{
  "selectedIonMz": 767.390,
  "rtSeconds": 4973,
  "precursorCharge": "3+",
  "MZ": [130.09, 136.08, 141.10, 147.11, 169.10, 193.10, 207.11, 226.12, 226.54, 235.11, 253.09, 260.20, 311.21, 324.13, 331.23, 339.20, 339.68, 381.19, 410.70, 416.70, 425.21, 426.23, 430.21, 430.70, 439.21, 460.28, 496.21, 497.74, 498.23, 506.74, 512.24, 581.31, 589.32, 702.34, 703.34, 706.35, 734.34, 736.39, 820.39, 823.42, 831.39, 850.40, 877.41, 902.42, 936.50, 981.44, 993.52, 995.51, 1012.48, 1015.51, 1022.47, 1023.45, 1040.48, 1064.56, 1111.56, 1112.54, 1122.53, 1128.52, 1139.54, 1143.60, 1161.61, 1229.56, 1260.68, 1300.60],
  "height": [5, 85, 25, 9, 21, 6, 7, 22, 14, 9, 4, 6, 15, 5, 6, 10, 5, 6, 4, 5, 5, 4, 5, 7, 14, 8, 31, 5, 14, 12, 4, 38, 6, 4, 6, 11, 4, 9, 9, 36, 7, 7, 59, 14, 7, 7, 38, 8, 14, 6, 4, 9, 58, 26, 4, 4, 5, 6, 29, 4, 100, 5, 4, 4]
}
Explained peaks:
147.11,y1 +K
260.20,y2 +L
331.23,y3 +A
460.28,y4 +E
589.32,y5 +E
736.39,y6 +F
823.42,y7 +S
936.50,y8 +I
993.52,y9 +G
1064.56,y10 +A
1161.61,y11 +P
581.31,y11 2+
1260.68,y12 +V
381.19,b4
496.21,b5 +D
706.35,b7 +PL
820.39,b8 +N
410.70,b8 2+
877.41,b9 +G
439.21,b9 2+
1040.48,b10 +Y
1139.54,b11 +V
130.09,y1-NH3
1143.60,y11-H2O
226.12,b3-H2O
430.21,b9-H2O 2+
430.70,b9-NH3 2+
1022.47,b10-H2O
1023.45,b10-NH3
1122.53,b11-NH3
1012.48,a10
1111.56,a11
141.10,int. PA-CO
169.10,int. PA
207.11,int. SF-CO
235.11,int. SF
253.09,int. HD
324.13,int. AHD
339.20,int. PAGI
426.23,int. PAGIS
136.08,Y immonium
Possible peptides:
1. TAAHDPLNGYVPAGISFEEALK 99%
Modifications: none
Calculated monoisotopic mass: 2299.1485 Da
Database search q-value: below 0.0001
Taxon: Fervidobacterium pennivorans
Peptide ends: one end was not made by the enzyme
Stretches of unproven order: T1-H4, P6-L7

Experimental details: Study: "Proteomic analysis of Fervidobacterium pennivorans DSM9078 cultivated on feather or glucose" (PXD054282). The biological source of the sample is Fervidobacterium pennivorans DSM 9078. Recorded for this sample: strain: DSM 9078; genome: CP003260. Proteolytic enzyme: trypsin. Note that the instrument was Orbitrap Exploris 480.